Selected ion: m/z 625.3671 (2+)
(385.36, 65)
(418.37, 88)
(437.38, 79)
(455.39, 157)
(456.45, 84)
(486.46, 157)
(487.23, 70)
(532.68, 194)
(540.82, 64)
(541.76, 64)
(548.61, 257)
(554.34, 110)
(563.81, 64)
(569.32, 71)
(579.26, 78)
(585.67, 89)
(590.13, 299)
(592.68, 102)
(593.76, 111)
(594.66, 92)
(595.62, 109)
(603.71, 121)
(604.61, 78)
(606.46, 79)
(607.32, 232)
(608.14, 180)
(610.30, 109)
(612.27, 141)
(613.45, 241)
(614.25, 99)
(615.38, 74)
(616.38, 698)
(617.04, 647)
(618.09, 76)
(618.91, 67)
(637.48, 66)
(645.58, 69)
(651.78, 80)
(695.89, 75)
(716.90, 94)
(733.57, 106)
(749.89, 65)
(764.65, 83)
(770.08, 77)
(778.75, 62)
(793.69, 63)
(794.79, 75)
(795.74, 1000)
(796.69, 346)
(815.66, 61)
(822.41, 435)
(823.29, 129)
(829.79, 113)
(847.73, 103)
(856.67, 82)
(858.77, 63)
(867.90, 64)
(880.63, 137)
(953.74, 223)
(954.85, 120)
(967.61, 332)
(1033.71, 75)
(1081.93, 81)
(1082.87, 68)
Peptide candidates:
1. APQGTPLVTPLR: very high
Calculated monoisotopic mass: 1248.7190 Da; Bonds covered: 7 of 11; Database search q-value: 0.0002; Precursor neutral mass: 1248.720 Da; Residues whose order the peaks leave open: G4-T5, P6-L7, P10-R12
Fragment annotation:
(385.36, 65) "y3"
(418.37, 88) "n/a"
(437.38, 79) "b5-18"
(455.39, 157) "b5"
(456.45, 84) "n/a"
(486.46, 157) "y4"
(487.23, 70) "n/a"
(532.68, 194) "n/a"
(540.82, 64) "n/a"
(541.76, 64) "n/a"
(548.61, 257) "n/a"
(554.34, 110) "n/a"
(563.81, 64) "n/a"
(569.32, 71) "n/a"
(579.26, 78) "n/a"
(585.67, 89) "y5"
(590.13, 299) "y11^2+"
(592.68, 102) "n/a"
(593.76, 111) "n/a"
(594.66, 92) "n/a"
(595.62, 109) "n/a"
(603.71, 121) "n/a"
(604.61, 78) "n/a"
(606.46, 79) "n/a"
(607.32, 232) "n/a"
(608.14, 180) "n/a"
(610.30, 109) "n/a"
(612.27, 141) "n/a"
(613.45, 241) "n/a"
(614.25, 99) "n/a"
(615.38, 74) "n/a"
(616.38, 698) "parent-18^2+"
(617.04, 647) "n/a"
(618.09, 76) "n/a"
(618.91, 67) "n/a"
(637.48, 66) "a7"
(645.58, 69) "n/a"
(651.78, 80) "n/a"
(695.89, 75) "n/a"
(716.90, 94) "n/a"
(733.57, 106) "n/a"
(749.89, 65) "n/a"
(764.65, 83) "b8"
(770.08, 77) "n/a"
(778.75, 62) "y7-17"
(793.69, 63) "n/a"
(794.79, 75) "n/a"
(795.74, 1000) "y7"
(796.69, 346) "y7 isotope"
(815.66, 61) "n/a"
(822.41, 435) "n/a"
(823.29, 129) "n/a"
(829.79, 113) "n/a"
(847.73, 103) "b9-18"
(856.67, 82) "n/a"
(858.77, 63) "n/a"
(867.90, 64) "n/a"
(880.63, 137) "n/a"
(953.74, 223) "y9"
(954.85, 120) "y9 isotope"
(967.61, 332) "n/a"
(1033.71, 75) "n/a"
(1081.93, 81) "y10"
(1082.87, 68) "y10 isotope"

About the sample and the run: The origin of the sample is Selaginella moellendorffii. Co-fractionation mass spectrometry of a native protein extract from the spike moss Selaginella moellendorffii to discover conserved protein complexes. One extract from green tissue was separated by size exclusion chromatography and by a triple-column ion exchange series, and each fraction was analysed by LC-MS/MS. Recorded for this sample: run type: fraction series; material: green tissue; extract: native protein extract, size exclusion chromatography; fraction: SEC fraction 03. Proteins were subjected to digestion with trypsin. Run on Orbitrap Fusion Lumos. Fragment tolerance: 0.5 m/z.